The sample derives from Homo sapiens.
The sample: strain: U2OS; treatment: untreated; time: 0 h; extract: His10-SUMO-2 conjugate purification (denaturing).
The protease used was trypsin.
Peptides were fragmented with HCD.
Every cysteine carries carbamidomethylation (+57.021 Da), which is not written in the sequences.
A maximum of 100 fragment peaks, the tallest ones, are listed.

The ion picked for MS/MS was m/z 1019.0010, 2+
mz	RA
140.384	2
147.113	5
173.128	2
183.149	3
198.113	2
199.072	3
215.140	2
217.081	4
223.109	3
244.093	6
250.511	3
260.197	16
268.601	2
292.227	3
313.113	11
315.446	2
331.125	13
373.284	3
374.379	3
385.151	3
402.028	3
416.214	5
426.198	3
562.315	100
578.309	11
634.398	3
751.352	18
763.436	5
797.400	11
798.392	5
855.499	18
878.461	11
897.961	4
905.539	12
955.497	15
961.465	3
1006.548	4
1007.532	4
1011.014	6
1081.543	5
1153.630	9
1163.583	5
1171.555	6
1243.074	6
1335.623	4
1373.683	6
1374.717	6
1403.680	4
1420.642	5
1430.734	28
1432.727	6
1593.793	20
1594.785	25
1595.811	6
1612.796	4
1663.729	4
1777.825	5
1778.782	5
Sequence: GGESIYGGYFKDENFILK
Match confidence: 99%
Modified residues: none
Formula: C95H137N21O29
Matched intensity: 36%
Observed mass: 2035.987 Da
Residues the ladder does not order: G1-E3, G7-Y9, N14-F15
Peak assignments: 147.113: y1; 244.093: b3; 260.197: y2; 313.113: b4-18; 331.125: b4; 373.284: y3; 426.198: b5-18; 634.398: y5; 763.436: y6; 797.400: y13(2+); 878.461: y7; 1006.548: y8; 1153.630: y9; 1430.734: y12; 1593.793: y13; 1594.785: y13 M+1; 1777.825: b16